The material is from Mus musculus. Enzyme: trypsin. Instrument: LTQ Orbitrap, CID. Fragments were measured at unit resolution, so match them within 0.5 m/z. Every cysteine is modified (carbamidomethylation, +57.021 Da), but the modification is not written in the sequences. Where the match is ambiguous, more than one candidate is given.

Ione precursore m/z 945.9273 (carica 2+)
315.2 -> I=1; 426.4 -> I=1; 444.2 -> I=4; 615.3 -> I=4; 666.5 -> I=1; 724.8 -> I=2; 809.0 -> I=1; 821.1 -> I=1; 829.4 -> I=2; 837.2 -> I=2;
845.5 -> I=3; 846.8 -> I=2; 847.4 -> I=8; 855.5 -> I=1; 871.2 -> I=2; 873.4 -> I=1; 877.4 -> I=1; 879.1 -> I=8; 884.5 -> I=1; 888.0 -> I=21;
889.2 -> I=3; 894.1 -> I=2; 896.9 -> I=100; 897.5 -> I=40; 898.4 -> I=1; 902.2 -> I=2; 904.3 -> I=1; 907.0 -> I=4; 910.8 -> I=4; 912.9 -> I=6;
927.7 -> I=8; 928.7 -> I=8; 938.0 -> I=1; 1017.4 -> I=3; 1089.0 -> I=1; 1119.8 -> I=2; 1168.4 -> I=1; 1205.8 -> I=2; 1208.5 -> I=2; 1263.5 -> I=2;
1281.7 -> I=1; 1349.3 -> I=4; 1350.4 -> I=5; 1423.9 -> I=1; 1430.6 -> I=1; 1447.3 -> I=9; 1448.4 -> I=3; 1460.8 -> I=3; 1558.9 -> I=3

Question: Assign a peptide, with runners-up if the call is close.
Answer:
1) WKEPGSSGPQNLS[+79.9663]GPGGR | 0.99

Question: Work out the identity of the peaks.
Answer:
b(3): 444.2
y(8): 837.2
prec-H3PO4 2+: 896.9
b(11): 1168.4
b(12)-H2O: 1263.5
y(15)-H3PO4: 1349.3
y(15): 1447.3

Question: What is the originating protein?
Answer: Nonsense-mediated mRNA decay factor SMG9 (Smg9, Q9DB90), residues 20 to 37.

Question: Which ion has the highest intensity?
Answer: mz=896.9; ion=prec-H3PO4 2+; description=the whole peptide after loss of phosphoric acid

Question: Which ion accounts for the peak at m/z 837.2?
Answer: You are looking at y(8) at m/z 837.2, which corresponds to the last 8 residues (NLSGPGGR), charge 1+.